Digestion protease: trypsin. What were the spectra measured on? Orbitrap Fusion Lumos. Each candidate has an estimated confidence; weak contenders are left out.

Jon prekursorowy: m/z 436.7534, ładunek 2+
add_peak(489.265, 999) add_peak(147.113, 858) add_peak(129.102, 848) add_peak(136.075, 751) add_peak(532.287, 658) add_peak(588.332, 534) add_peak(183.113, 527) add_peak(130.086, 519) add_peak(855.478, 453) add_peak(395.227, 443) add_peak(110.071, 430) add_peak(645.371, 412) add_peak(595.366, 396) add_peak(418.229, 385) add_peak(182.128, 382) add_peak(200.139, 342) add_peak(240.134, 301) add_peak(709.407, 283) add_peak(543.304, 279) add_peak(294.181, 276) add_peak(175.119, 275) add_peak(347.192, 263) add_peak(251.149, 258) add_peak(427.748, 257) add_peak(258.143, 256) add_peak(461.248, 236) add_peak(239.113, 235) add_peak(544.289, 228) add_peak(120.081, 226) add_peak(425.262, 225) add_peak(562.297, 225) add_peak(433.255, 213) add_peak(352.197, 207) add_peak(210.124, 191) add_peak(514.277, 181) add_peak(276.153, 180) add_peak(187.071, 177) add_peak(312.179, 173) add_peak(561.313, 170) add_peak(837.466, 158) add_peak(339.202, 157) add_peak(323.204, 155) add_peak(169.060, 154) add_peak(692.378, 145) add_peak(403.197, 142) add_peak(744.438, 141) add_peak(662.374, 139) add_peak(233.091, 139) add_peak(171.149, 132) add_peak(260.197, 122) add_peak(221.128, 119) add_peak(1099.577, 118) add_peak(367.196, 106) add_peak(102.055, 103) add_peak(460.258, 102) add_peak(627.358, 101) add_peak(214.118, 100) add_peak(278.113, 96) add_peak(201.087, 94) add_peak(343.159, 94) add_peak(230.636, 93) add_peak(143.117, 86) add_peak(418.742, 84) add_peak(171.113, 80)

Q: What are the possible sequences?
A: QVLHTFK (0.99)

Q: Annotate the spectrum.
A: imm. H (110.071); imm. F (120.081); y1-H2O (129.102); y1-NH3 (130.086); y1 (147.113); a2 (200.139); b2-H2O (210.124); b4-H2O++ (230.636); y2 (294.181); b3-H2O (323.204); internal LHT (352.197); y3 (395.227); parent-H2O++ (427.748); b4-NH3 (461.248); y4-H2O (514.277); y4 (532.287); b5-H2O (561.313); b5-NH3 (562.297); y5-H2O (627.358); y5 (645.371); y6 (744.438)

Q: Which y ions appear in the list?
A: y1, y2, y3, y4, y5 and y6.